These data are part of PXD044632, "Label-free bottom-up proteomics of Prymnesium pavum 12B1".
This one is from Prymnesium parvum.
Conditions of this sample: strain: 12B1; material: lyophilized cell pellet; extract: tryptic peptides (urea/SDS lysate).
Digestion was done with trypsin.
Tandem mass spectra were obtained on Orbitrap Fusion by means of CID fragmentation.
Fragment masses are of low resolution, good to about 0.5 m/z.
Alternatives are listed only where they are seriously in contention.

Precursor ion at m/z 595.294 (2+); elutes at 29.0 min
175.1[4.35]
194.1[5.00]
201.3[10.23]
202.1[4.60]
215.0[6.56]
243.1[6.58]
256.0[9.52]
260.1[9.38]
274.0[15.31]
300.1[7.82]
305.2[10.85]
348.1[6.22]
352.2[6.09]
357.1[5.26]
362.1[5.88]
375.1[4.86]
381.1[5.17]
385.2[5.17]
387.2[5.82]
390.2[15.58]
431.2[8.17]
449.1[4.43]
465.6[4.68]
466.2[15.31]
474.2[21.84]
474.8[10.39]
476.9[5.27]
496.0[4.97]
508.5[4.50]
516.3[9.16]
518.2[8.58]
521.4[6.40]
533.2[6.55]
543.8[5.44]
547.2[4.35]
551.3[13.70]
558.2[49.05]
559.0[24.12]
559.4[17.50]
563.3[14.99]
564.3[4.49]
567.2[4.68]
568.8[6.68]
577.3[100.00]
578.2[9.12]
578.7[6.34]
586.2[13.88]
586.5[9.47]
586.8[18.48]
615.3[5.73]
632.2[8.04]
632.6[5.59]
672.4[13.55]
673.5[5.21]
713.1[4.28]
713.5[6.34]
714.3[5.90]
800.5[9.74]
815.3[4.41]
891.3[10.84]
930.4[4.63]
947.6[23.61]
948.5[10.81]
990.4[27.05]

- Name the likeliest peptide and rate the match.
  * LEM(ox)QNPGGSLK (confident)

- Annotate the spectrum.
  215.0 a2, 260.1 y2, 362.1 a3, 387.2 y4-NH3, 390.2 b3, 474.2 y9^2, 518.2 b4, 558.2 y6, 586.2 p-H2O^2, 615.3 b5-NH3, 632.2 b5, 672.4 y7, 673.5 y7 iso1, 800.5 y8, 815.3 a8, 947.6 y9, 948.5 y9 iso1

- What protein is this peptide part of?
  Tryptophan synthase beta chain-like PALP domain-containing protein (AB1Y20_001679, A0AB34KC13), residues 88 to 98.